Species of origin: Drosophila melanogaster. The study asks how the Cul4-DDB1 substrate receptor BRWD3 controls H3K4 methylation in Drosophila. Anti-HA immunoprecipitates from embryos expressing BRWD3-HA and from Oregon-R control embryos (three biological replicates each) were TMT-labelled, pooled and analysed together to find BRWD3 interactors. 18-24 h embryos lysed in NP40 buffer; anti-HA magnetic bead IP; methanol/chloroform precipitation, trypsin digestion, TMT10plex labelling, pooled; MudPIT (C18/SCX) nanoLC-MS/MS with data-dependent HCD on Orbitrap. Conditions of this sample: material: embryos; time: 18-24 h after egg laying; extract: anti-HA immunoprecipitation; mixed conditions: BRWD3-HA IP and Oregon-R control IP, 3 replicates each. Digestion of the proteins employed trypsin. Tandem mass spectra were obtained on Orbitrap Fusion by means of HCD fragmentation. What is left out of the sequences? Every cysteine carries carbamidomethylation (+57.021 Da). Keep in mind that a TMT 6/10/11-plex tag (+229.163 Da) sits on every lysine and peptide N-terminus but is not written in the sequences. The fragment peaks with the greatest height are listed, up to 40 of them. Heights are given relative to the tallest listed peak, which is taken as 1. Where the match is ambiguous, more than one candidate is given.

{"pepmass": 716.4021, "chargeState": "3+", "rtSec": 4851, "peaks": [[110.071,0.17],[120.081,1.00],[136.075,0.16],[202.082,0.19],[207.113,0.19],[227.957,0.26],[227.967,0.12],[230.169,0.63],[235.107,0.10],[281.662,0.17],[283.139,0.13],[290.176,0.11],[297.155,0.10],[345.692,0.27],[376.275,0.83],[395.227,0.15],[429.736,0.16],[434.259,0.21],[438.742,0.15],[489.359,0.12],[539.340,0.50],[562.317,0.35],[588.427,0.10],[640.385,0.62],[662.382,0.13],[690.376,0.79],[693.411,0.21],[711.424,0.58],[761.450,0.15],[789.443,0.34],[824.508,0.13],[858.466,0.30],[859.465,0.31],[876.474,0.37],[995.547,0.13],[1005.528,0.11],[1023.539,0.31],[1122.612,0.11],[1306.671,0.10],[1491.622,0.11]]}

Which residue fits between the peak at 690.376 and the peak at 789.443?
A gap of 99.067 fits valine (V), residue mass 99.068.

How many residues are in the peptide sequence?
The peptide has 15 residues.

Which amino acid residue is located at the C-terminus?
Residue: lysine (K).

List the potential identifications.
GFQQVSFVNSIATYK
Match confidence: confident, 99%

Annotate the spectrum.
120.081 imm. F, 136.075 imm. Y, 202.082 int(NS), 207.113 int(SF-CO), 230.169 tag ion, 235.107 int(SF), 376.275 y1, 434.259 b2, 539.340 y2, 562.317 b3, 640.385 y3, 662.382 a4, 690.376 b4, 693.411 y4-H2O, 711.424 y4, 761.450 a5, 789.443 b5, 824.508 y5, 858.466 b6-H2O, 859.465 b6-H2O iso1, 876.474 b6, 995.547 a7, 1005.528 b7-H2O, 1023.539 b7, 1122.612 b8, 1306.671 b10-NH3

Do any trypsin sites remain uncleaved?
No, none.